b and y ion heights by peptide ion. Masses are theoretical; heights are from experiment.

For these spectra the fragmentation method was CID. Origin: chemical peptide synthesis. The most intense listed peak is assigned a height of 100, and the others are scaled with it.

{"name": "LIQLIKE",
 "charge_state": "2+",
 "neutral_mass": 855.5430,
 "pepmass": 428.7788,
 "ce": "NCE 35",
 "mz": [630.3821, 581.4021, 227.1754, 355.2340, 355.2522, 502.3235, 709.4971, 276.1554, 468.3181, 389.2395, 315.6947, 743.4662, 372.2367],
 "y": [100, 46, 37, 29, 29, 25, 16, 15, 15, 12, 10, 4, 3],
 "annotation": ["y5", "b5", "b2", "b3", "b6(2+)", "y4", "b6", "y2", "b4", "y3", "y5(2+)", "y6", "y6(2+)"]}

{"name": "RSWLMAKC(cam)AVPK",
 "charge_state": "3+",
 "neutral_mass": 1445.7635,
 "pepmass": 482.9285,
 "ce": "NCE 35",
 "mz": [745.3814, 244.1404, 244.1656, 674.3443, 543.3038, 602.3099, 602.3225, 574.3018, 773.4338, 650.8363, 702.3967, 873.4764, 387.2206, 552.7757, 452.7408, 517.2571, 414.2711, 373.1943, 343.2340, 351.7020, 287.6545, 904.4743, 147.1128, 509.2828, 645.8385, 437.2418, 337.6758, 172.1206, 272.1555, 1033.5070, 1017.5583, 1203.6125, 1203.6377, 1104.5441, 1300.6653, 1290.6697],
 "y": [100, 91, 91, 82, 75, 69, 69, 43, 21, 20, 19, 17, 16, 15, 15, 13, 11, 9, 8, 8, 7, 7, 6, 3, 3, 3, 3, 2, 2, 1, 1, 1, 1, 1, 1, 1],
 "annotation": ["b6", "b2", "y2", "b5", "b4", "b10(2+)", "y10(2+)", "y5", "y7", "b11(2+)", "y6", "b7", "y7(2+)", "b9(2+)", "y8(2+)", "b8(2+)", "y4", "b6(2+)", "y3", "y6(2+)", "y5(2+)", "y8", "y1", "y9(2+)", "y11(2+)", "b7(2+)", "b5(2+)", "y3(2+)", "b4(2+)", "b8", "y9", "b10", "y10", "b9", "b11", "y11"]}

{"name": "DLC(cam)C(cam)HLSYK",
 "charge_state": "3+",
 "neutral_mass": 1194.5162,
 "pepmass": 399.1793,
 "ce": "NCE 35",
 "mz": [229.1183, 343.6229, 510.2922, 324.1792, 540.7519, 389.1489, 147.1128, 647.3511, 310.1761, 525.2126, 199.1077, 549.1796, 443.6809, 255.6497, 686.2385, 886.3546, 807.3818, 799.3226, 400.1649],
 "y": [100, 28, 23, 21, 20, 20, 13, 9, 8, 5, 5, 3, 2, 2, 1, 1, 1, 1, 1],
 "annotation": ["b2", "b5(2+)", "y4", "y5(2+)", "y8(2+)", "b3", "y1", "y5", "y2", "b8(2+)", "y3(2+)", "b4", "b7(2+)", "y4(2+)", "b5", "b7", "y6", "b6", "b6(2+)"]}

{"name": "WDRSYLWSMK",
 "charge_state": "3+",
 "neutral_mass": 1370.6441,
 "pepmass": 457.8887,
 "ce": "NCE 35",
 "mz": [551.2646, 593.2897, 365.1853, 332.6780, 664.3487, 411.2007, 276.1360, 535.7762, 354.6586, 708.3100, 613.2766, 504.2403, 821.3940, 414.2097, 547.7563, 147.1128, 545.2466, 278.1533, 302.1135, 183.0963, 273.1270, 1007.4734, 827.4120, 1094.5054, 914.4440, 458.2146],
 "y": [100, 98, 45, 43, 30, 24, 17, 14, 14, 13, 13, 11, 11, 8, 7, 6, 5, 4, 2, 2, 1, 1, 1, 1, 1, 1],
 "annotation": ["y4", "y9(2+)", "y3", "y5(2+)", "y5", "b6(2+)", "y4(2+)", "y8(2+)", "b5(2+)", "b5", "b9(2+)", "b7(2+)", "b6", "y6(2+)", "b8(2+)", "y1", "b4", "y2", "b2", "y3(2+)", "b4(2+)", "b7", "y6", "b8", "y7", "b3"]}

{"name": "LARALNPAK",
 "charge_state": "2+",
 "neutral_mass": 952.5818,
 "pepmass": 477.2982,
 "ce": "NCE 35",
 "mz": [639.3937, 807.4835, 368.7269, 315.2027, 404.2454, 525.3508, 147.1128, 320.2005, 429.2456, 613.3668, 412.2667, 341.2296, 542.3297, 218.1499, 420.7561, 385.2376, 185.1284, 769.4679, 736.4464, 840.5050, 263.1790, 215.1264, 307.1870],
 "y": [100, 76, 43, 30, 18, 11, 9, 7, 7, 6, 5, 4, 3, 3, 3, 2, 2, 2, 2, 1, 1, 1, 1],
 "annotation": ["b6", "b8", "b7(2+)", "y3", "b8(2+)", "b5", "y1", "b6(2+)", "y4", "y6", "b4", "b3", "y5", "y2", "y8(2+)", "y7(2+)", "b2", "y7", "b7", "y8", "b5(2+)", "y4(2+)", "y6(2+)"]}